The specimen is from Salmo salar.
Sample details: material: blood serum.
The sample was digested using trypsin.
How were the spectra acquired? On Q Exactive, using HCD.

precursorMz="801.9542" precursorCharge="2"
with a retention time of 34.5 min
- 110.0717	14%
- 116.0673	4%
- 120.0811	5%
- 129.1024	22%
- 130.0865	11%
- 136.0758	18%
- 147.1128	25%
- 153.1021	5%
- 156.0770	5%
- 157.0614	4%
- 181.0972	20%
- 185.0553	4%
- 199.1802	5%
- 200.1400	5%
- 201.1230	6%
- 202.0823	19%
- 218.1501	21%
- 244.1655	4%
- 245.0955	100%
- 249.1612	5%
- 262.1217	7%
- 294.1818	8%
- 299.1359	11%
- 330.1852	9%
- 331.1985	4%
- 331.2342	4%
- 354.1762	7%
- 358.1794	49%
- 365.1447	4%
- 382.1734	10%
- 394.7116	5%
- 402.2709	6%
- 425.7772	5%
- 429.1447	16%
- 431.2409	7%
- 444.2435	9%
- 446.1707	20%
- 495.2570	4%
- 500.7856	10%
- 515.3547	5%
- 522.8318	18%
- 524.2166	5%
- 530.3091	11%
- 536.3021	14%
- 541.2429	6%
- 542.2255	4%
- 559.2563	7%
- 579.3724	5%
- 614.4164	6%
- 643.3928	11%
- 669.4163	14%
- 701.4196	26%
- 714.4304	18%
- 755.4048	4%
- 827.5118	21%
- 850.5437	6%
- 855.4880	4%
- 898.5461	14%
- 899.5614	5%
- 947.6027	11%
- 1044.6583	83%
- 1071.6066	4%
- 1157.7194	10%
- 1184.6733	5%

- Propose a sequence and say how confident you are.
  1. SNPM[Oxidation]LPPHVVLAIAK (prob. 99%)

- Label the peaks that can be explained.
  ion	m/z
imm. H	110.0717
y1-H2O	129.1024
y1-NH3	130.0865
y1	147.1128
b2-NH3	185.0553
y2-H2O	200.1400
y2-NH3	201.1230
b2	202.0823
y2	218.1501
PM[Oxidation] internal	245.0955
b3	299.1359
y3	331.2342
PM[Oxidation]L internal	358.1794
b4-CH4SO	382.1734
y4	402.2709
y8^2	425.7772
b4-NH3	429.1447
PPHV internal	431.2409
b4	446.1707
b5-CH4SO	495.2570
y5	515.3547
y10^2	522.8318
PPHVV internal	530.3091
b5-H2O	541.2429
b5-NH3	542.2255
b5	559.2563
y11^2	579.3724
y6	614.4164
PPHVVL internal	643.3928
y13-CH4SO^2	669.4163
y13^2	701.4196
y8	850.5437
y9	947.6027
y10	1044.6583

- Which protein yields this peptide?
  Albumin 1 (alb1, P21848), residues 163 to 177; it is shared, with other genes numbering 1.

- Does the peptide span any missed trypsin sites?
  None were missed.

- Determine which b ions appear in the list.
  b2, b3, b4 and b5.

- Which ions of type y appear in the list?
  y1, y2, y3, y4, y5, y6, y8, y9, y10, y11 and y13.